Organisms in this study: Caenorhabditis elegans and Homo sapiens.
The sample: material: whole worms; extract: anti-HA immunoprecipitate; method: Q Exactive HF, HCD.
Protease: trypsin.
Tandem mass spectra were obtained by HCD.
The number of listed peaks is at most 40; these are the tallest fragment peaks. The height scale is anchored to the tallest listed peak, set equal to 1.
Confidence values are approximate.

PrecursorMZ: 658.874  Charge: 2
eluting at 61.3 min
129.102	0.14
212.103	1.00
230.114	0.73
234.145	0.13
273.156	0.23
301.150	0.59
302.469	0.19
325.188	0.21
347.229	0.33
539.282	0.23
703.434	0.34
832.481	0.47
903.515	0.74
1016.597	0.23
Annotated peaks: 234.145 y(2); 347.229 y(3); 703.434 y(7); 832.481 y(8); 903.515 y(9); 1016.597 y(10); 230.114 b(3); 301.150 b(4); 129.102 y(1)-H2O; 212.103 b(3)-H2O; 273.156 a(4)
Proposed peptides:
- ASAALAEAATIISK (confident)
Calculated mass: 1315.7347 Da; Intensity explained: 89%; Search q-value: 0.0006; Source protein: Stomatin-1 (sto-1, Q19200); Location: 239-252; Taxon: Caenorhabditis elegans; Measured neutral mass: 1315.733 Da; Order not fixed by the main ion series: A1-A3, A8-I11, S13-K14